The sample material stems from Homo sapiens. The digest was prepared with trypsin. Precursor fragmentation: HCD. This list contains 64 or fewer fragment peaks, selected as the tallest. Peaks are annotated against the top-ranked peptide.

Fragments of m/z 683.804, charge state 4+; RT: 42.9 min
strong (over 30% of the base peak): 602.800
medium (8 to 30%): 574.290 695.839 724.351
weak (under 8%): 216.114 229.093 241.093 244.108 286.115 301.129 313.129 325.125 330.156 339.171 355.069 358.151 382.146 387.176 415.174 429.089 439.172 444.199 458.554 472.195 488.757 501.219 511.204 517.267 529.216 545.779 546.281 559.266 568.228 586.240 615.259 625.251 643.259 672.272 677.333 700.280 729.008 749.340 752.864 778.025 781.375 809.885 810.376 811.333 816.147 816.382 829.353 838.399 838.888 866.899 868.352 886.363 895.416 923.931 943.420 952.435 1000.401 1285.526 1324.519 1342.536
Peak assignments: [(216.114, "int GW-CO"), (229.093, "int GGGG"), (244.108, "int GW"), (301.129, "b3"), (330.156, "a4"), (358.151, "b4"), (387.176, "a5"), (415.174, "b5"), (444.199, "a6"), (472.195, "b6"), (488.757, "y10++"), (501.219, "a7"), (511.204, "b7-H2O"), (517.267, "y11++"), (529.216, "b7"), (545.779, "y12++"), (546.281, "y12++ iso1"), (559.266, "y20+++"), (568.228, "b8-H2O"), (574.290, "y13++"), (586.240, "b8"), (602.800, "y14++"), (625.251, "b9-H2O"), (643.259, "b9"), (695.839, "y15++"), (724.351, "y16++"), (752.864, "y17++"), (781.375, "y18++"), (809.885, "y19++"), (811.333, "b10-H2O"), (838.399, "y20++"), (866.899, "y21++"), (868.352, "b11-H2O"), (886.363, "b11"), (895.416, "y22++"), (923.931, "y23++"), (952.435, "y24++"), (1000.401, "b13"), (1285.526, "b18"), (1324.519, "b19-H2O"), (1342.536, "b19")]
Likeliest peptide: GGWGGGGGGWGGGGGGGGGWGGGGGGGR(+28.03)GGFQGR, more likely than not / GGWGGGGGGWGGGGGGGGGWGGGGGGGRGGFQGR(+28.03), less likely
Precursor neutral mass: 2731.187 Da